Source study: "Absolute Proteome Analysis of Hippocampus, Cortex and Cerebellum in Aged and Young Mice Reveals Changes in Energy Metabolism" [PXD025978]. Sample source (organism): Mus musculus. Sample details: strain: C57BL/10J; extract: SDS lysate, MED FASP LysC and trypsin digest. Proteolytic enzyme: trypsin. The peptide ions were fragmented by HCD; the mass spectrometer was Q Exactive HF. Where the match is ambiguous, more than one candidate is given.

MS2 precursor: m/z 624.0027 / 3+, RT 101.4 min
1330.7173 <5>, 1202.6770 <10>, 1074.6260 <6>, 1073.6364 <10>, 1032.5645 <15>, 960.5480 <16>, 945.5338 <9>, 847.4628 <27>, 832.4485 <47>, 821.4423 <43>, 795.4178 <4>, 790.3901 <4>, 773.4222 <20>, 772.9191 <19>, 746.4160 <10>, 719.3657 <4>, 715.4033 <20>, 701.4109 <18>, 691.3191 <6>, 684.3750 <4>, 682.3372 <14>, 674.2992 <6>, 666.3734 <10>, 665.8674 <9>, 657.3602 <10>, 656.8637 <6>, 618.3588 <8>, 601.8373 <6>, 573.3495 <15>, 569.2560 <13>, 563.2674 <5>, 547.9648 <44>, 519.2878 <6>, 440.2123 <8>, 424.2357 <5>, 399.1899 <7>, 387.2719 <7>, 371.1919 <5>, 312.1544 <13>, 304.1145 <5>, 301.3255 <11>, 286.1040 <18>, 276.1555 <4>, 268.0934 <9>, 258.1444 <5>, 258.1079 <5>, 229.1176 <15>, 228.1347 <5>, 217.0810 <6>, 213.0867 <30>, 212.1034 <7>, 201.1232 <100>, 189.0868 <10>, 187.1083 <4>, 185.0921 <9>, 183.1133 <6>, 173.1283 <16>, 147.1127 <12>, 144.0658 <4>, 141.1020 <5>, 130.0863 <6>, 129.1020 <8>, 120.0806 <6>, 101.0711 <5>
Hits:
1) DLPDVQELITQVRSEK (confident)
Mods: none; Theoretical neutral mass: 1868.9844 Da; Mass error: +1.0 ppm; Explained intensity: 66%; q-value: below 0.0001; Species: Mus musculus
Ions assigned:
| m/z | ion |
|---|---|
| 201.12 | a2 |
| 547.96 | y14^3 |
| 821.44 | y14^2 |
| 213.09 | int. PD |
| 847.46 | y7 |
| 773.42 | y13^2 13C |
| 715.40 | y12^2 |
| 772.92 | y13^2 |
| 960.55 | y8 |
| 229.12 | b2 |
| 682.34 | int. PDVQEL |
| 312.15 | int. PDV |
| 569.26 | int. PDVQE |
| 147.11 | y1 |
| 1073.64 | y9 |
| 666.37 | y11^2 13C |
| 657.36 | y11-NH3^2 |
| 746.42 | y6 |
| 1202.68 | y10 |
| 665.87 | y11^2 |
| 185.09 | int. PD-CO |
| 618.36 | y5 |
| 129.10 | y1-H2O |
| 440.21 | int. PDVQ |
| 519.29 | y4 |
| 130.09 | y1-NH3 |
| 601.84 | y10^2 |
| 656.86 | y11-H2O^2 |
| 258.11 | int. QE |
| 371.19 | int. QEL |
| 228.13 | int. VQ |
| 424.24 | y7^2 |
| 258.14 | y2-H2O |
| 101.07 | Imm-Q |
| 276.16 | y2 |
Further peaks fit a co-eluting peptide: DTSIMQWRVI (2+), giving b2 217.08, b3 304.11, y3 387.27, y4 573.35, y5 701.41, y6 832.45, y7 945.53, y8 1032.56